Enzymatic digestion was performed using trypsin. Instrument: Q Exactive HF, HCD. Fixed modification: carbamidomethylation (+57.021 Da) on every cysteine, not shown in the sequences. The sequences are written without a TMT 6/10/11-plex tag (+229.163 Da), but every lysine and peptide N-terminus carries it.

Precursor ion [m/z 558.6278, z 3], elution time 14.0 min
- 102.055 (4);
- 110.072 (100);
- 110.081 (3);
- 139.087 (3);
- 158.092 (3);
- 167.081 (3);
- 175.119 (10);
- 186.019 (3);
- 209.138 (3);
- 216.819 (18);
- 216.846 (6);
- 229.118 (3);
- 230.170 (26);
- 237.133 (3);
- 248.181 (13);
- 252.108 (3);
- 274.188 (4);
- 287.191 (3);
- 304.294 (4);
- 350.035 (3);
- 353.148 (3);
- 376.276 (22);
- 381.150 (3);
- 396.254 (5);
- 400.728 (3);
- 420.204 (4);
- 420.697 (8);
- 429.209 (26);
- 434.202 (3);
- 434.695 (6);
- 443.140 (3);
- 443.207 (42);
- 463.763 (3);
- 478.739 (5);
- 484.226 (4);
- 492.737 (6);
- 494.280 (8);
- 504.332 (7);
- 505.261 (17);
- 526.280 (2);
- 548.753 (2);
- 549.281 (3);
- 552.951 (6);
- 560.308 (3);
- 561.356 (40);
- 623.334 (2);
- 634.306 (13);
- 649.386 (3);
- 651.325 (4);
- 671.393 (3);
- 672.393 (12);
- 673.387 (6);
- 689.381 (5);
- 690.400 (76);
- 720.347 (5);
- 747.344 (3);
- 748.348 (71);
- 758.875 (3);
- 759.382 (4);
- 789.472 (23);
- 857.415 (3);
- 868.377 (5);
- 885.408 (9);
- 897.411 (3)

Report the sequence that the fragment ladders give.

With a charge of 3+, the precursor at m/z 558.6278 amounts to 1672.862 Da as a neutral molecule.

Beginning at water plus a proton (19.018), read the y ions from the C-terminus:
y1 376.276: +357.258 = K(+229.16)
y2 504.332: +128.056 = Q
y3 561.356: +57.024 = G
y4 690.400: +129.044 = E
y5 789.472: +99.072 = V
What is left from the last y ion to MH+: 884.40 = a gap, not read here

b ions, from the N-terminus, starting at a proton (1.007):
b1 287.191: +286.184 = G with the terminal +229.16
b(n) 505.261: +218.070 = tentatively A + M(+15.99), or M + S, order unknown
b(n) 634.306: +129.045 = E
b(n) 748.348: +114.042 = N
b(n) 885.408: +137.060 = H

What the steps support is G<218.070>ENHVEGQK; they leave the rest open.

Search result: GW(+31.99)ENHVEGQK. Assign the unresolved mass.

- W(+31.99): calculated 218.069, observed 218.070
Peptide mass: 1672.857 Da (calculated).

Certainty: strong
Marked peaks: 110.07 [imm. H] | 690.40 [y_4] | 748.35 [b_4] | 443.21 [b_5 2+] | 561.36 [y_3] | 230.17 [whole tag] | 789.47 [y_5] | 376.28 [y_1] | 505.26 [b_2] | 634.31 [b_3] | 672.39 [y_4-H2O] | 885.41 [b_5] | 504.33 [y_2] | 552.95 [precursor-NH3 3+] | 492.74 [b_6 2+] | 434.70 [b_5-NH3 2+] | 868.38 [b_5-NH3] | 720.35 [a_4] | 484.23 [b_6-NH3 2+] | 102.06 [imm. E] | 287.19 [b_1] | 463.76 [y_6 2+] | 252.11 [internal NH] | 434.20 [b_5-H2O 2+] | 381.15 [internal ENH] | 857.42 [a_5] | 209.14 [internal HV-CO] | 229.12 [internal VE] | 237.13 [internal HV] | 548.75 [b_7-NH3 2+]